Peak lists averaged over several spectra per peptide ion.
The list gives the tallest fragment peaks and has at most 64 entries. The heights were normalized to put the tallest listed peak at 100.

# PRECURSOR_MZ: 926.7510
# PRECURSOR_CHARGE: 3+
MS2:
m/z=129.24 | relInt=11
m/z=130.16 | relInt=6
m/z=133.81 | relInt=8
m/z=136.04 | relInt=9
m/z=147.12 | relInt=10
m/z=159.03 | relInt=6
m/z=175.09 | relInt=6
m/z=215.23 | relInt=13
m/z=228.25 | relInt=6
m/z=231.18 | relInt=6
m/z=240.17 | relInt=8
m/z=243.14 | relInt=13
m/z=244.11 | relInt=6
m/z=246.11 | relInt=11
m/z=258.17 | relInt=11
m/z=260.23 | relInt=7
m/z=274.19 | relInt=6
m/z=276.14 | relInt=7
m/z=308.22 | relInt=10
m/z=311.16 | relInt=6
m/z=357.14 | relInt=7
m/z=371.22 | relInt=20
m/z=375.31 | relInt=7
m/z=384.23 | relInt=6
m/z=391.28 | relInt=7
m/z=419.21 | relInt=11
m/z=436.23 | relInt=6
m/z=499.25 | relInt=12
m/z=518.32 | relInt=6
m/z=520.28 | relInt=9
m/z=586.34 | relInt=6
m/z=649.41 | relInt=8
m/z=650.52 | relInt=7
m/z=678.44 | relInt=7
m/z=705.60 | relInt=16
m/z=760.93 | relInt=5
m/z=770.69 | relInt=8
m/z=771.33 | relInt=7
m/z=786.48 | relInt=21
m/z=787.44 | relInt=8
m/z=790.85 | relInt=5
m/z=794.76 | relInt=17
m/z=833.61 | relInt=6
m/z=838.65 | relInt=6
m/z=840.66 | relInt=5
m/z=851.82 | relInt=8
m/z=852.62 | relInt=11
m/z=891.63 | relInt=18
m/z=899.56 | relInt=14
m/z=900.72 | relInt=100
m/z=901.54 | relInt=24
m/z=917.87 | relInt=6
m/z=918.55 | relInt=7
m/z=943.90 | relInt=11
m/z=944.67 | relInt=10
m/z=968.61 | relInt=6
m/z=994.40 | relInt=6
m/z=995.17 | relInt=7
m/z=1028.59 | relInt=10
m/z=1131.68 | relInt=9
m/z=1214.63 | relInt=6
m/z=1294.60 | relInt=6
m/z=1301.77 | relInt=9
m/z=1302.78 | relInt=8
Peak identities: 147.12 [y1] | 260.23 [y2] | 391.28 [y3] | 520.28 [y4] | 649.41 [y5] | 786.48 [y6] | 899.56 [y7] | 1028.59 [y8] | 1214.63 [y9] | 1301.77 [y10] | 794.76 [y13++] | 900.72 [y15++] | 943.90 [y16++] | 994.40 [y17++] | 243.14 [b2] | 371.22 [b3] | 518.32 [b4] | 678.44 [b5] | 129.24 [y1-H2O] | 891.63 [y15-H2O++] | 215.23 [a2] | 159.03 [imm. W] | 787.44 [y6 M+1] | 1302.78 [y10 M+1]
Candidate sequences:
* IEQFC[Carbamidomethyl]ITSPN[Deamidated]GNDSWEIHEEMLK, likely, 75%
* IEQFC[Carbamidomethyl]ITSPNGN[Deamidated]DSWEIHEEMLK, unlikely, 20%

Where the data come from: Origin (species): Zea mays. Spectra were acquired by HCD fragmentation. MS2 resolution: low (0.5 m/z tolerance).